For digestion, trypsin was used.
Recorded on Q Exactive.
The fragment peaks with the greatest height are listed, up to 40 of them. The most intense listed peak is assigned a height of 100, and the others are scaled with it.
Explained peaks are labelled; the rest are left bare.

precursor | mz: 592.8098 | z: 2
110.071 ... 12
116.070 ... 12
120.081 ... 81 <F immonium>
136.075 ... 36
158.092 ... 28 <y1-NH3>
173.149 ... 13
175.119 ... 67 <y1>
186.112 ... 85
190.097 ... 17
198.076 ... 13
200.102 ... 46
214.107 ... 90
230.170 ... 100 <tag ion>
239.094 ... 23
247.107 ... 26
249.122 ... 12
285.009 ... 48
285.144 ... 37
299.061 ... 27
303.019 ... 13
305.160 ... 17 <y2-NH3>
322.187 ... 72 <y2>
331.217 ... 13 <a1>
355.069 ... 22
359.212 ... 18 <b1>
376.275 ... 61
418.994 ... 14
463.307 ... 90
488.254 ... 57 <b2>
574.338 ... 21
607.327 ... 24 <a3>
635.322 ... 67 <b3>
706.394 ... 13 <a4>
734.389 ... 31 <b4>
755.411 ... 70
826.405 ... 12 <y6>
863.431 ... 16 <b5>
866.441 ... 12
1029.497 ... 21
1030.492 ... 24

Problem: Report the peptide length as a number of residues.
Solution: Length: 7 residues.

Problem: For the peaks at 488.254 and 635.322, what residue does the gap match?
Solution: With a residue mass of 147.068, phenylalanine (F) matches the gap of 147.068.

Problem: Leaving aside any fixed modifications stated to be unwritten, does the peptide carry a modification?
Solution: Yes. Modification(s): a TMT 6/10/11-plex tag on the N-terminus and deamidation on Q2.

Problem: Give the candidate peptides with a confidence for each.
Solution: [TMT6plex]-EQ[Deamidated]FVEFR
Estimated probability: 99%